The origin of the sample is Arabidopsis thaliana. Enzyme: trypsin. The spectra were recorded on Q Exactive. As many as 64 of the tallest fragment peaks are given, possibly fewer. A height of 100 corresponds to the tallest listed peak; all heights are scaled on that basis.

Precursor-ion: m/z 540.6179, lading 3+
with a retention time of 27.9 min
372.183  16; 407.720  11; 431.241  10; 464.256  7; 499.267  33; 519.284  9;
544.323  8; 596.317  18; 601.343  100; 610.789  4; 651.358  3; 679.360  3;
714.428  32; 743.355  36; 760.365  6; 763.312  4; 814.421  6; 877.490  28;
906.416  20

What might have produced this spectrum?
LRNDPM(ox)YLGLQQR
Reliability: 99%

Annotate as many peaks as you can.
601.343 y5 | 743.355 b6 | 499.267 b4 | 714.428 y6 | 877.490 y7 | 906.416 b7 | 596.317 b5 | 372.183 b6++ | 431.241 y3 | 519.284 p-CH4SO+++ | 544.323 y4

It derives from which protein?
NAD-dependent malic enzyme 1, mitochondrial (NAD-ME1, Q9SIU0), residues 243 to 255.

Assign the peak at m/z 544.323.
The ion at m/z 544.323 is y4, corresponding to the last 4 residues (LQQR), charge 1+.